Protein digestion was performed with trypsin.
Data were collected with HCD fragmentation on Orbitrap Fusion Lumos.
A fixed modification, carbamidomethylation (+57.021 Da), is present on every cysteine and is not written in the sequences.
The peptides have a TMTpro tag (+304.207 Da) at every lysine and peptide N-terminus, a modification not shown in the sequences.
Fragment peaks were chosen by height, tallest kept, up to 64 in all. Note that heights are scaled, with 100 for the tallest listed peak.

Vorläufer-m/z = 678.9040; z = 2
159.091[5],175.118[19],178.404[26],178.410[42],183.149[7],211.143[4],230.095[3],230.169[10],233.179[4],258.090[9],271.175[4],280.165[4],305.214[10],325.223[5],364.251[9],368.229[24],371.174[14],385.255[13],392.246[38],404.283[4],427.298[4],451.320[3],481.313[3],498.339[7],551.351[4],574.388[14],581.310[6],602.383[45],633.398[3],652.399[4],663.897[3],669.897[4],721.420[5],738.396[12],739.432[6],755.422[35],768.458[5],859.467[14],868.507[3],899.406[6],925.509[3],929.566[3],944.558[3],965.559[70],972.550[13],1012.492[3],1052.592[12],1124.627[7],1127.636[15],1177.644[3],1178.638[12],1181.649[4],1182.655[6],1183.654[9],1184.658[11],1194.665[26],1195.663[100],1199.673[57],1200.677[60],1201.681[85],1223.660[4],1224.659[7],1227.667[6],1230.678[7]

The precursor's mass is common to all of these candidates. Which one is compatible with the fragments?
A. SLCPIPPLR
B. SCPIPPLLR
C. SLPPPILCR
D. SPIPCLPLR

(D)

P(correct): 99%
Fragment ions: 965.56 is y8 | 602.38 is b3 | 392.25 is b1 | 755.42 is y6 | 368.23 is y3-NH3 | 175.12 is y1 | 574.39 is a3 | 371.17 is IPC internal | 859.47 is b5 | 972.55 is b6 | 385.26 is y3 | 738.40 is y6-NH3 | 305.21 is intact tag | 364.25 is a1 | 498.34 is y4 | 581.31 is PIPCL internal | 669.90 is precursor-H2O 2+ | 271.18 is y2-NH3 | 481.31 is y4-NH3 | 868.51 is y7 | 944.56 is a6